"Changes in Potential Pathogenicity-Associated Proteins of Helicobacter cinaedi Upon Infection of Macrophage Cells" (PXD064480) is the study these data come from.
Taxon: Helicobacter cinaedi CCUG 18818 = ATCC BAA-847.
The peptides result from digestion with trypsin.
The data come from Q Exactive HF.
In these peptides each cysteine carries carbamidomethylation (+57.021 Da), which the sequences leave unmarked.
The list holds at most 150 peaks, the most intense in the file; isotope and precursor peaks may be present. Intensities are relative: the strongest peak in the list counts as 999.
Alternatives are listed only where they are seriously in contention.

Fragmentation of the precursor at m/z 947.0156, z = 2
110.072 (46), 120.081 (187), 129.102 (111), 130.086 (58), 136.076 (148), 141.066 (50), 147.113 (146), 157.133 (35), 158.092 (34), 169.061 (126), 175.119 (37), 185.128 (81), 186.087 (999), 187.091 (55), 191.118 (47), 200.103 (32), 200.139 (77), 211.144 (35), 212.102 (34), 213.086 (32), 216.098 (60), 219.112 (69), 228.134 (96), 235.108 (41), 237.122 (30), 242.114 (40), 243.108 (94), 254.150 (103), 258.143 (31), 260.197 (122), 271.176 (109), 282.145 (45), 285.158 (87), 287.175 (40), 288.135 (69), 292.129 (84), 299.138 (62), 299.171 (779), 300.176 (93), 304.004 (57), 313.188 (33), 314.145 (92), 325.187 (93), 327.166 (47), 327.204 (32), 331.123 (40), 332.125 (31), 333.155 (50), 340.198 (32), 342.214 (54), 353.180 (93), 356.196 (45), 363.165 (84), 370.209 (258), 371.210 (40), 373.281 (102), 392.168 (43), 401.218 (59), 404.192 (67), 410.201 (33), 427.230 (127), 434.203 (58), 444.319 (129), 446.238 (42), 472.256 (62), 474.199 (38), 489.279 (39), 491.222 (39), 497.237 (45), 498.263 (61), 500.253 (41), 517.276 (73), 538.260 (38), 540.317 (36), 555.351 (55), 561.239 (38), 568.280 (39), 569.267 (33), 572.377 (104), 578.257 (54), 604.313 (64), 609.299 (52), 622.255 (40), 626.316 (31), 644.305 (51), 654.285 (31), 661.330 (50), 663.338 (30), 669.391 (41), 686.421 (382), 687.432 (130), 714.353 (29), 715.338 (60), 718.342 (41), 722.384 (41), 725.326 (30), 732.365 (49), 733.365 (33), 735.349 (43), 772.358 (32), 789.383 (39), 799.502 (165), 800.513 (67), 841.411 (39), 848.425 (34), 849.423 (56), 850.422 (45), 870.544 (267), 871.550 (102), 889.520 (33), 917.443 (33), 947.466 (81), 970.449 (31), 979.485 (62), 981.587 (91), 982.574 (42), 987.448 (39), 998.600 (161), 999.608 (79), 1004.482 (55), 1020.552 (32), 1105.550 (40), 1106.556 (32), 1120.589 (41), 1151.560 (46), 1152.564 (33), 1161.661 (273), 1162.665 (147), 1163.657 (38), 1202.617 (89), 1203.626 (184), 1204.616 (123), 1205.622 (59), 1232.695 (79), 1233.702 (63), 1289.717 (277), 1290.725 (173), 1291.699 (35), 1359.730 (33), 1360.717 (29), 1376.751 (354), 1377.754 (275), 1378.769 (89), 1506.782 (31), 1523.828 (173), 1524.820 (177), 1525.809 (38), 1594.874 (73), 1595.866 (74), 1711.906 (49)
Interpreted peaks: 147.11 [y1 +K]; 260.20 [y2 +L]; 373.28 [y3 +L]; 444.32 [y4 +A]; 572.38 [y5 +Q]; 686.42 [y6 +N]; 799.50 [y7 +I]; 870.54 [y8 +A]; 998.60 [y9 +Q]; 1161.66 [y10 +Y]; 1232.70 [y11 +A]; 1289.72 [y12 +G]; 1376.75 [y13 +S]; 1523.83 [y14 +F]; 1594.87 [y15 +A]; 186.09 [b2 +AN]; 299.17 [b3 +I]; 370.21 [b4 +A]; 517.28 [b5 +F]; 604.31 [b6 +S]; 661.33 [b7 +G]; 732.37 [b8 +A]; 129.10 [y1-H2O]; 130.09 [y1-NH3]; 555.35 [y5-NH3]; 669.39 [y6-NH3]; 1359.73 [y13-NH3]; 1506.78 [y14-NH3]; 169.06 [b2-NH3]; 282.15 [b3-NH3]; 353.18 [b4-NH3]; 500.25 [b5-NH3]; 644.31 [b7-NH3]; 714.35 [b8-H2O]; 715.34 [b8-NH3]; 158.09 [a2]; 271.18 [a3]; 342.21 [a4]; 489.28 [a5]; 157.13 [internal IA-CO]; 185.13 [internal IA]; 191.12 [internal AF-CO]; 200.10 [internal QA]; 200.14 [internal NI-CO]; 216.10 [internal SGA]; 219.11 [internal AF]; 228.13 [internal NI]; 235.11 [internal FS]; 243.11 [internal NQ]; 292.13 [internal YQ]; 313.19 [internal QAI]; 314.15 [internal NQA]; 363.17 [internal AYQ]; 427.23 [internal QAIN]; 434.20 [internal AYQA]; 446.24 [internal NIAF]; 120.08 [imm. F]; 136.08 [imm. Y]; 187.09 [b2 isotope]; 300.18 [b3 isotope]; 371.21 [b4 isotope]; 733.37 [b8 isotope]; 871.55 [y8 isotope]; 999.61 [y9 isotope]; 1162.67 [y10 isotope]; 1233.70 [y11 isotope]; 1290.73 [y12 isotope]; 1377.75 [y13 isotope]; 1524.82 [y14 isotope]; 1595.87 [y15 isotope]
Proposed peptide: ANIAFSGAYQAINQALLK
ID confidence: 0.99
PTMs: none; Formula: C86H137N23O25; Calculated monoisotopic mass: 1892.0156 Da; Mass error: +0.6 ppm; Share of listed intensity explained: 69%; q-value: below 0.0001; Observed mass: 1892.017 Da; Stretches of unproven order: A1-N2
Likely interfering peptide: LGNMEAVQFHPTPLVPSGILLTEGCR (3+, m/z 946.16): 175.12 [y1]; 285.16 [b3]; 392.17 [y3]; 735.35 [y6]; 848.43 [y7]; 1202.62 [y11]